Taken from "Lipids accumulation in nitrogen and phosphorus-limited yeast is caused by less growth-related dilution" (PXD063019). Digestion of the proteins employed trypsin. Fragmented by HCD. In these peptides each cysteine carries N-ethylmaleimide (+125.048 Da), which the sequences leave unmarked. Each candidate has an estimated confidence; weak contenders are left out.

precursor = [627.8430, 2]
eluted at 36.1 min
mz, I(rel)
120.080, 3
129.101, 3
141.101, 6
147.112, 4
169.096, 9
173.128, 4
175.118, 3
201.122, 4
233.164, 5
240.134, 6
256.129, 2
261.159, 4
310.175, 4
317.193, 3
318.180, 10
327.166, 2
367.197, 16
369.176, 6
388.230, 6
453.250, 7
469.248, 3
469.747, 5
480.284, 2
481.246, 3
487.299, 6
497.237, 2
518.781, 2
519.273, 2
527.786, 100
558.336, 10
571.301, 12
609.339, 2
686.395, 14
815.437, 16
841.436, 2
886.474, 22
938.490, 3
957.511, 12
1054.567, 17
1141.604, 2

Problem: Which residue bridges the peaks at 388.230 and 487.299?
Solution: The two peaks differ by 99.069; this matches valine (V), residue mass 99.068.

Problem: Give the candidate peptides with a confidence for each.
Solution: ISPAAQ[Deamidated]QAVAAAR
Confidence in the match: 98%
Competing matches: none found

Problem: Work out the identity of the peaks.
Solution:
ion	m/z
y1	175.118
y3	317.193
y4	388.230
y5	487.299
y6	558.336
y7	686.395
y8	815.437
y9	886.474
y10	957.511
y11	1054.567
y11++	527.786
y12	1141.604
y12++	571.301
b2	201.122
b10	938.490
y11-NH3++	519.273
a2	173.128
internal PA-CO	141.101
internal PA	169.096
internal PAA	240.134
internal SPA	256.129
internal SPAA	327.166
internal PAAQ[Deamidated]	369.176
internal PAAQ[Deamidated]Q	497.237

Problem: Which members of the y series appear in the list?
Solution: y1, y3, y4, y5, y6, y7, y8, y9, y10, y11 and y12.

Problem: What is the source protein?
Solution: 40S ribosomal protein S26 (FGENESH: predicted gene_6.258, A0A0K3CG32, Rhodotorula toruloides), residues 151 to 163 (other genes whose proteins hold it: 2).

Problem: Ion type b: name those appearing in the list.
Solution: b2 and b10.